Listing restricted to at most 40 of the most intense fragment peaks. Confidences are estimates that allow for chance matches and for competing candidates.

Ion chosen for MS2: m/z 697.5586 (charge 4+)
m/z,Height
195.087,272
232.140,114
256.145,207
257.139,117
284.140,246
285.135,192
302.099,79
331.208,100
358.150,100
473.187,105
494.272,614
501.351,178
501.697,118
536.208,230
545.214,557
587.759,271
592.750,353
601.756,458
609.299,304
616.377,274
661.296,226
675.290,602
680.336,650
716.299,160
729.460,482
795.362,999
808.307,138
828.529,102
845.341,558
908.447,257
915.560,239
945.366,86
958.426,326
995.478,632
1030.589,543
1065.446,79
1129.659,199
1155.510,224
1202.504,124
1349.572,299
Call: HFDC[Carbamidomethyl]TFHGSIFPWC[Carbamidomethyl]SLDADYVGR (confidence 0.99)
Elemental formula: C126H171N33O36S2; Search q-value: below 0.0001
Peak identities: y2 (232.14), int(PW-CO) (256.15), a2 (257.14), int(PW) (284.14), b2 (285.14), int(DAD) (302.10), y3 (331.21), b7^2 (473.19), y4 (494.27), b8^2 (501.70), b9-H2O^2 (536.21), b9^2 (545.21), b10-H2O^2 (592.75), b10^2 (601.76), y5 (609.30), b11^2 (675.29), y6 (680.34), y7 (795.36), b6 (808.31), y8 (908.45), b7 (945.37), y9 (995.48), y10 (1155.51), b10 (1202.50), b11 (1349.57)
Probable co-eluting peptide: GHYTEGAELVDSVLDVVRK [z=3] - b2 (195.09), b3 (358.15), y4 (501.35), y5 (616.38), b7 (716.30), y6 (729.46), y7 (828.53), b8 (845.34), y8 (915.56), b9 (958.43), y9 (1030.59), y10 (1129.66)

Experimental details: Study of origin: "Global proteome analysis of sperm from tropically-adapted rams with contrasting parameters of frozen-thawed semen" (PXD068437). The biological material was derived from Ovis aries. Recorded for this sample: strain: hair sheep. Protein digestion was performed with trypsin. The instrument in this experiment was Q Exactive Plus.